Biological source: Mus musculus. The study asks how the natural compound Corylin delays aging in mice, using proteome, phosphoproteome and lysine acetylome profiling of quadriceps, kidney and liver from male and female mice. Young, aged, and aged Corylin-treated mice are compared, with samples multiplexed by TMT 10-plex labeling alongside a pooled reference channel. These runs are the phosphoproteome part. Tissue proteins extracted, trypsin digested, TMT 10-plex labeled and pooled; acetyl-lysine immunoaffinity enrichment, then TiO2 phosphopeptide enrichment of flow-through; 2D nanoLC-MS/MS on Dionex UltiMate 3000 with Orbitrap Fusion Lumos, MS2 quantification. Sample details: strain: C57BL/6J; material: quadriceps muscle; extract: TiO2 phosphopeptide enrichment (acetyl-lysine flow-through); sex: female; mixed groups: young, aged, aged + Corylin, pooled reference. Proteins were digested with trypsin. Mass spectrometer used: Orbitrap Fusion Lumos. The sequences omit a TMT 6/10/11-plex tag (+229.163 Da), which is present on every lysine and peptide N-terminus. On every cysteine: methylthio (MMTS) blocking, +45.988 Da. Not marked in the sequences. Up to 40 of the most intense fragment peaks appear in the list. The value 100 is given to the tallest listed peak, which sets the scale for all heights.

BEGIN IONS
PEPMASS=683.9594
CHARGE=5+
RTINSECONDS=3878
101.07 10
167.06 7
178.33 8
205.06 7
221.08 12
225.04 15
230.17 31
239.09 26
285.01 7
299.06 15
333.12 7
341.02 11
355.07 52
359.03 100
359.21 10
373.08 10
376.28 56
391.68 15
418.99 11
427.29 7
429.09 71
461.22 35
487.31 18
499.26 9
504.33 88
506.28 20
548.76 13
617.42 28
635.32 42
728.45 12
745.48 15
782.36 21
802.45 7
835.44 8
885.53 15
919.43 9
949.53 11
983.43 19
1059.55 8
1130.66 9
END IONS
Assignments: y2 (504.33) | y1 (376.28) | b3 (635.32) | tag ion (230.17) | y3 (617.42) | b4 (782.36) | b2 (506.28) | b6 (983.43) | y2-NH3 (487.31) | y6-CH4SO (885.53) | y4 (745.48) | y4-NH3 (728.45) | y6 (949.53) | immonium Q (101.07) | b1 (359.21) | b6-CH4SO (919.43) | internal GM(+15.99)Q (333.12)
Potential peptides:
  EFEM(+15.99)SNLQSKIEDEQALGM(+15.99)QLQK (prob. 90%)
Calculated mass: 3414.7619 Da | Precursor error: -0.4 ppm | Intensity explained: 47% | Bond coverage: 10 of 22 | Measured neutral mass: 3414.761 Da | Residues whose order the peaks leave open: S5-N6, L7-L17, G18-M19